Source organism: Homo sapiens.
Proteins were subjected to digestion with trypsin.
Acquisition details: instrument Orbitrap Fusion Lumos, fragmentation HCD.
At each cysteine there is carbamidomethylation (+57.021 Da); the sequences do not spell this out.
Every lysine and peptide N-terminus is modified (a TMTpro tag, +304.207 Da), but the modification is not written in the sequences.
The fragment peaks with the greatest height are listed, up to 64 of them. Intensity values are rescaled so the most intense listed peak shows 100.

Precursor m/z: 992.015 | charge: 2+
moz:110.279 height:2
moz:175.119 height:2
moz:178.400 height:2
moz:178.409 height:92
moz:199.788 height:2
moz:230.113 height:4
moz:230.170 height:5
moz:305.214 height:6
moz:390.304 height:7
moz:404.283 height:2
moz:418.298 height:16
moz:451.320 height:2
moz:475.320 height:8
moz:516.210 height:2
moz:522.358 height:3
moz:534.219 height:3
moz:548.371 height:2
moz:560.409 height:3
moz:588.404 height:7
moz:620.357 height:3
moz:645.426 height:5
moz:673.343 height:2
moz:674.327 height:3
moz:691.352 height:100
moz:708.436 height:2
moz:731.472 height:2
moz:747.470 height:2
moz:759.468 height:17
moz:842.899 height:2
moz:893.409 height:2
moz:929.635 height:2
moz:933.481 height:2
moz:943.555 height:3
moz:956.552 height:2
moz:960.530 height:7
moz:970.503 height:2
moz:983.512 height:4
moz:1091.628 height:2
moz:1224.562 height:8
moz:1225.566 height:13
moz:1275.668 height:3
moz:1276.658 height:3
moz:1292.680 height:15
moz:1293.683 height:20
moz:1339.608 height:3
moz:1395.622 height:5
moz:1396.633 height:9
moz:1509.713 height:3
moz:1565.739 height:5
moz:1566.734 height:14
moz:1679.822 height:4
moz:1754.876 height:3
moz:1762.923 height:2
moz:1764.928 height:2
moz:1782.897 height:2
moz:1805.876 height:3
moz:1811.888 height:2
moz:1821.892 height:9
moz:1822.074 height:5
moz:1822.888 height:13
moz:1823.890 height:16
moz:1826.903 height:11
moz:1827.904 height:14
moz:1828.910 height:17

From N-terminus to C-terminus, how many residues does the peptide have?
17 residues.

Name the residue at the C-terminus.
Residue: arginine (R).

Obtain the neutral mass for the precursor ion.
It is 1982.015 Da, since (m/z − 1.00728) × 2 gives that value.

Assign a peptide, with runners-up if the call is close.
LGLGNPSFSDPFTGGGR (99%)

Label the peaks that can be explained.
{"175.119": "y1", "691.352": "y7", "893.409": "y9", "1224.562": "y12", "1395.622": "y14", "1565.739": "y16", "418.298": "b1", "475.320": "b2", "588.404": "b3", "645.426": "b4", "759.468": "b5", "943.555": "b7", "1292.680": "b10", "673.343": "y7-H2O", "674.327": "y7-NH3", "390.304": "a1", "560.409": "a3", "731.472": "a5", "534.219": "int(PSFSD)", "305.214": "cleaved tag", "1293.683": "b10+i"}

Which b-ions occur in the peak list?
b1, b2, b3, b4, b5, b7 and b10.

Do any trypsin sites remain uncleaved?
No missed sites.

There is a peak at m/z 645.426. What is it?
Identity of m/z 645.426: b4 - the first 4 residues (LGLG), charge 1+.

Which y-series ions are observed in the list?
y1, y7, y9, y12, y14 and y16.